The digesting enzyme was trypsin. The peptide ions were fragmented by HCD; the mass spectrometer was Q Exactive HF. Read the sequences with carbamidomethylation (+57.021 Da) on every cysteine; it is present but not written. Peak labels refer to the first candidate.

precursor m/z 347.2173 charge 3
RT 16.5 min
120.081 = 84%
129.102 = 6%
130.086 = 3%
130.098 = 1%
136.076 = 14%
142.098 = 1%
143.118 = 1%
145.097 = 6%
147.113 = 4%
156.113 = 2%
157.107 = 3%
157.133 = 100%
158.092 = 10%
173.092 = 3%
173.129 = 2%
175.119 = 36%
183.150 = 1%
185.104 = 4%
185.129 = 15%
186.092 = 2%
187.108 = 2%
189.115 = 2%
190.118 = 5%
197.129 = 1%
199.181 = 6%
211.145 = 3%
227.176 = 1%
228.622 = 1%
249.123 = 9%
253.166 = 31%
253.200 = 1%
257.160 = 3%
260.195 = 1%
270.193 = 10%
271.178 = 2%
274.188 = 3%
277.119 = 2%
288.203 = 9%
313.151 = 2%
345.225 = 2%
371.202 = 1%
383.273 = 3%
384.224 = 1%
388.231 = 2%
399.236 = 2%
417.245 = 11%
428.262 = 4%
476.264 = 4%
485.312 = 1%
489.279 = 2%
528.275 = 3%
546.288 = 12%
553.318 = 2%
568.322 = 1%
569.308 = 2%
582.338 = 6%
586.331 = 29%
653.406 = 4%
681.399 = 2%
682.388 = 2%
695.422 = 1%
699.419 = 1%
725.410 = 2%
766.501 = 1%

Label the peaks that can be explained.
157.107 y1-H2O, 157.133 a2, 158.092 y1-NH3, 175.119 y1, 185.129 b2, 199.181 internal LL-CO, 227.176 internal LL, 257.160 y2-NH3, 270.193 internal LR, 274.188 y2, 313.151 internal PTN, 371.202 y3-NH3, 388.231 y3, 428.262 y7++, 489.279 y4, 568.322 y5-H2O, 569.308 y5-NH3, 586.331 y5, 725.410 y6-NH3

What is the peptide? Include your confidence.
ALLRPTNVR
Probability correct: 99%

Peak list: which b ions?
b2.